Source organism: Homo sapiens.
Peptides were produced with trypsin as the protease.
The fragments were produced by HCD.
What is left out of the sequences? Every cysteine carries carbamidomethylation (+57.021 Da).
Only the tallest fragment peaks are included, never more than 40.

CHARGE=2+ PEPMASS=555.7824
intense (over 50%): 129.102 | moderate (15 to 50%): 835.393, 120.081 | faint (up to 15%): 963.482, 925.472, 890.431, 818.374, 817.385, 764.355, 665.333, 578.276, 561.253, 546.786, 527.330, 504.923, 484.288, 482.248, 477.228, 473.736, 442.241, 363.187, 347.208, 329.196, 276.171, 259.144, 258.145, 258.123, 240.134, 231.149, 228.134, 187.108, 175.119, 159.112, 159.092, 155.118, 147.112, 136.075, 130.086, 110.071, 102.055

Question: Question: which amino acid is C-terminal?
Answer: Lysine (K).

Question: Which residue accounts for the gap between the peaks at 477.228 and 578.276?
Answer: A gap of 101.048 fits threonine (T), residue mass 101.048.

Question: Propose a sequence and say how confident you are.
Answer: FKAWTNSEK
Reliability: very strong, 99%

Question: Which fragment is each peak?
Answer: y1-18 (129.102), y7 (835.393), immonium F (120.081), y6 (764.355), b2 (276.171), y5 (578.276), y8^2 (482.248), y1 (147.112), y1-17 (130.086), b3 (347.208), y4 (477.228), y3 (363.187), b7-17 (818.374), b2-17 (259.144), immonium E (102.055), y8-17^2 (473.736), immonium W (159.092), y8 (963.482), b3-18 (329.196), y5-17 (561.253), internal AW (258.123), y2-18 (258.145)

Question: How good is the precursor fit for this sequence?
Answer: The computed m/z is 555.7826; the error is therefore -0.3 ppm.

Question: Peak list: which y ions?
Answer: y1, y3, y4, y5, y6, y7 and y8.

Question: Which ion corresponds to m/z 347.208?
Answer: For m/z 347.208, the assignment is b3: the first 3 residues (FKA), charge 1+.